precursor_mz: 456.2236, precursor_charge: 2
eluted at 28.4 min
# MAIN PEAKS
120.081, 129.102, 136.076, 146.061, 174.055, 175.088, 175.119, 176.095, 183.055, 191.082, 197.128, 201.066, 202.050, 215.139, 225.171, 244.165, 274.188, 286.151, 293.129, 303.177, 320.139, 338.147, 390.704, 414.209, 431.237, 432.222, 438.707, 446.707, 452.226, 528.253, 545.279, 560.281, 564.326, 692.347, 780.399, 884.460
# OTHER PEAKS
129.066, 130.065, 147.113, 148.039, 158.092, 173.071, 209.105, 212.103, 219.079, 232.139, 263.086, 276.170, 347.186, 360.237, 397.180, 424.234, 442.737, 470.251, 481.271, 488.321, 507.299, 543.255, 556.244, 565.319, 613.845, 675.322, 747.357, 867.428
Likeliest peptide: MSEGFKGR [very strong, 99%]
PTMs: none; Chemical formula: C38H62N12O12S; Monoisotopic mass: 910.4331 Da; Mass error: -0.5 ppm; Protein match: Prothrombin (f2, A0A8C4GZK5); Residues: 487-494; Taxon: Dicentrarchus labrax; Peptide ends: one end was not made by the enzyme; Residues the ladder does not order: none
Annotated peaks: 175.119 (y1); 232.139 (y2); 360.237 (y3); 507.299 (y4); 564.326 (y5); 347.186 (y6++); 780.399 (y7); 390.704 (y7++); 219.079 (b2); 158.092 (y1-NH3); 201.066 (b2-H2O); 191.082 (a2); 120.081 (imm F)

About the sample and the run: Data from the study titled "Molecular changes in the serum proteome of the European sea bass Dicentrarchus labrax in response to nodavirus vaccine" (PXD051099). Sample organism: Dicentrarchus labrax. Serum proteins run briefly into SDS-PAGE, excised as a single band, trypsin digested; peptides separated by reverse-phase nanoLC (Vanquish Neo) and analysed label-free on an Orbitrap Exploris 480. Conditions of this sample: material: blood serum. Proteins were cut into peptides with trypsin. Instrument of acquisition: Orbitrap Exploris 480.